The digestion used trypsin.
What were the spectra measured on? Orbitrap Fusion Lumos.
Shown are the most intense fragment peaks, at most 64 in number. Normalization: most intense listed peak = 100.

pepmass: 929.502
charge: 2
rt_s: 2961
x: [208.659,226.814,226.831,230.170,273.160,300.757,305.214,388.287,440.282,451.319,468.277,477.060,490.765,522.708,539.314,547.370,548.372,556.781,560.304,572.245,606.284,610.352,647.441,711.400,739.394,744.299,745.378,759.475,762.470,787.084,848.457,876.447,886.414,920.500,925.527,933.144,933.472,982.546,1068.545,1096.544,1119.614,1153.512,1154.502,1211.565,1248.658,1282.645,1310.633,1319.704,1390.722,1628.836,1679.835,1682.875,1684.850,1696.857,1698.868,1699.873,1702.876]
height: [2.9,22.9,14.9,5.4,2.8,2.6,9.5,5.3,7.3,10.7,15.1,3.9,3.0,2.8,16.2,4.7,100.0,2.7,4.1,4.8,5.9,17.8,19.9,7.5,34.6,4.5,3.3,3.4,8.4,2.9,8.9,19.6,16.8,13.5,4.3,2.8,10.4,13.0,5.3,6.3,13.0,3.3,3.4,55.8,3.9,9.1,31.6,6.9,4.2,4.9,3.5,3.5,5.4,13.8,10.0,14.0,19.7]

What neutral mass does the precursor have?
1856.989 Da. Working: subtract the proton mass 1.00728 from the m/z, then multiply by 2.

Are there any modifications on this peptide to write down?
Yes. What should be reported: a TMTpro tag on the N-terminus and a TMTpro tag on K11.

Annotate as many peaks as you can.
y1 +K(tmtpro) 451.319
y2 +P 548.372
y3 +V 647.441
y4 +D 762.470
y5 +Y 925.527
y6 +G 982.546
y7 +H 1119.614
y7(2+) 560.304
y8 +E 1248.658
y9 +A 1319.704
y10 +A 1390.722
b1 +(tmtpro)-Y 468.277
b2 +A 539.314
b3 +A 610.352
b4 +E 739.394
b5 +H 876.447
b6 +G 933.472
b7 +Y 1096.544
b8 +D 1211.565
b8(2+) 606.284
b9 +V 1310.633
a1 440.282
a4 711.400
a5 848.457
a7 1068.545
a9 1282.645
p-H2O(2+) 920.500
intact tag 305.214

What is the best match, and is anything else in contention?
(tmtpro)-YAAEHGYDVPK(tmtpro) (0.99)